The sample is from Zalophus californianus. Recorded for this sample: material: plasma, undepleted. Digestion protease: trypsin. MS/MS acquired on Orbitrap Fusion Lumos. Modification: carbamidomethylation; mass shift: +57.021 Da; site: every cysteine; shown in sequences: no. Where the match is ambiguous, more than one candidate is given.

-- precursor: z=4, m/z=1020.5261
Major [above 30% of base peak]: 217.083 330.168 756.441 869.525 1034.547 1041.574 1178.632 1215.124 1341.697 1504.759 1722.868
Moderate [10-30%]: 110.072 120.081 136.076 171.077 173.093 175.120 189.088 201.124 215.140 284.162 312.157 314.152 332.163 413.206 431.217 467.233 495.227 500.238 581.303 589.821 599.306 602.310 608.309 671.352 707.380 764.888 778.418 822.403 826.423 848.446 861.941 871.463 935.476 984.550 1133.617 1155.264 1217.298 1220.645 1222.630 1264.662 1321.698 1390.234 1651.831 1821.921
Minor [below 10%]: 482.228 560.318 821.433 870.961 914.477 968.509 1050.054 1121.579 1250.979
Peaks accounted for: 175.120 y1 +R, 560.318 y5, 756.441 y7 +PV, 869.525 y8 +I, 984.550 y9 +D, 1041.574 y10 +G, 1178.632 y11 +H, 589.821 y11(2+), 1341.697 y12 +Y, 671.352 y12(2+), 1504.759 y13 +Y, 1651.831 y14 +F, 826.423 y14(2+), 1722.868 y15 +A, 861.941 y15(2+), 1215.124 y21(2+), 1264.662 y22(2+) +V, 217.083 b2 +TD, 330.168 b3 +L, 431.217 b4 +T, 581.303 y11-NH3(2+), 312.157 b3-H2O, 413.206 b4-H2O, 500.238 b5-H2O, 599.306 b6-H2O, 189.088 a2, 201.124 int. SL, 215.140 int. LT, 284.162 int. VPS, 314.152 int. PSF-H2O, 332.163 int. PSF, 495.227 int. PSFY, 608.309 int. PSFYL, 707.380 int. PSFYLV, 110.072 H immonium, 120.081 F immonium, 136.076 Y immonium
Hits:
  TDLTSVSVFVDHHLVPSFYLVAFYYHGDIPVANSLR (confidence 90%)
Modified residues: none | Calculated monoisotopic mass: 4078.0629 Da | Error: +3.0 ppm | Share of listed intensity explained: 74% | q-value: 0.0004 | Organism: Zalophus californianus | Observed mass: 4078.075 Da | Residues the ladder does not order: T1-D2, S5-L14, P16-V21, P30-V31, A32-L35